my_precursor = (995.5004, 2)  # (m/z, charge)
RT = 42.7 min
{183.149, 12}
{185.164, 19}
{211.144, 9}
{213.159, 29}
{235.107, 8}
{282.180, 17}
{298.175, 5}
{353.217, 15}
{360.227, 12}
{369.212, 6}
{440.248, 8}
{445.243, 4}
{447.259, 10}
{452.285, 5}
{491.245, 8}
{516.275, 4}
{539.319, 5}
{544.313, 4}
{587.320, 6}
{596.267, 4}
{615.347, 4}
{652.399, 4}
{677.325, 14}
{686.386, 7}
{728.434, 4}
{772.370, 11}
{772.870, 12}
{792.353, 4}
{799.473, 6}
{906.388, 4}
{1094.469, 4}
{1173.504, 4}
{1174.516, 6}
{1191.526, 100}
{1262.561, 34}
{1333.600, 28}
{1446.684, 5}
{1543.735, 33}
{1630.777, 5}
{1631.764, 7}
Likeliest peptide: VIFSPIAAPSTNDWGSAEK
Chance of being right: 0.99
Other possibilities: none found
Chemical formula: C90H136N22O29; Bond coverage: 12 of 18; Observed mass: 1988.986 Da
Peaks accounted for: {"internal PI-CO": 183.149, "a2": 185.164, "internal PI": 211.144, "b2": 213.159, "internal FS": 235.107, "internal PIA": 282.180, "internal SPI": 298.175, "internal PIAA": 353.217, "b3": 360.227, "internal SPIA": 369.212, "internal IFSP": 445.243, "b4": 447.259, "y5": 491.245, "b5": 544.313, "y11 2+": 596.267, "y6": 677.325, "b7": 728.434, "y15 2+": 772.370, "y15 2+ iso1": 772.870, "y7": 792.353, "b8": 799.473, "y8": 906.388, "y10": 1094.469, "y11-H2O": 1173.504, "y11-H2O iso1": 1174.516, "y11": 1191.526, "y12": 1262.561, "y13": 1333.600, "y14": 1446.684, "y15": 1543.735, "y16": 1630.777}

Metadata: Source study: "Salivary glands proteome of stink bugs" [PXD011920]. Conditions of this sample: material: salivary glands (mature females); extract: soluble protein, trypsin digest. Digestion enzyme: trypsin. The instrument used was Q Exactive Plus.